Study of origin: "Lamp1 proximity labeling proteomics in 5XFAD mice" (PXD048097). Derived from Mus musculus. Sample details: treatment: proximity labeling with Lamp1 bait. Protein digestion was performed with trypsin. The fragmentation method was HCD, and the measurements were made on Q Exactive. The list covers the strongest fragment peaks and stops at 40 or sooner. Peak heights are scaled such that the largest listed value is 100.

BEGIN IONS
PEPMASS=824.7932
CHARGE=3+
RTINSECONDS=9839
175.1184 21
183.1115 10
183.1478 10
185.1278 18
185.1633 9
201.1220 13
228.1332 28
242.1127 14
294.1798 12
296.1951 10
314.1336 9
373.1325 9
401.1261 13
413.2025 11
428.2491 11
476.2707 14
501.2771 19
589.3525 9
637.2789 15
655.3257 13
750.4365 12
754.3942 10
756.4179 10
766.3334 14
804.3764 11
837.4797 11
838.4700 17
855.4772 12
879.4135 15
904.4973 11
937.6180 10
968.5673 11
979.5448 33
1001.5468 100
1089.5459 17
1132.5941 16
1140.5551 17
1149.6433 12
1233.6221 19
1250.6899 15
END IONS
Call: LNTSIQVVLLSATMPTDVLEVTK
Probability correct: 90%
Lower-ranked matches: -
Molecular formula: C109H190N26O36S
Theoretical neutral mass: 2471.3557 Da
Explained intensity: 54%
Bond coverage: 10 of 22
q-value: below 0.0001
Source protein: Eukaryotic initiation factor 4A-II (Eif4a2, P10630)
Location: 204-226
Species: Mus musculus
Observed mass: 2471.358 Da
Peaks accounted for:
1001.55,y9
228.13,b2
501.28,y9++
1233.62,y11
838.47,b8-NH3
1132.59,y10
476.27,y4
201.12,internal SI
655.33,internal PTDVLE
855.48,b8
968.57,b9
428.25,internal SIQV
413.20,internal PTDV
837.48,b8-H2O
904.50,y8
183.11,internal SI-H2O
756.42,b7
314.13,internal PTD
589.35,y5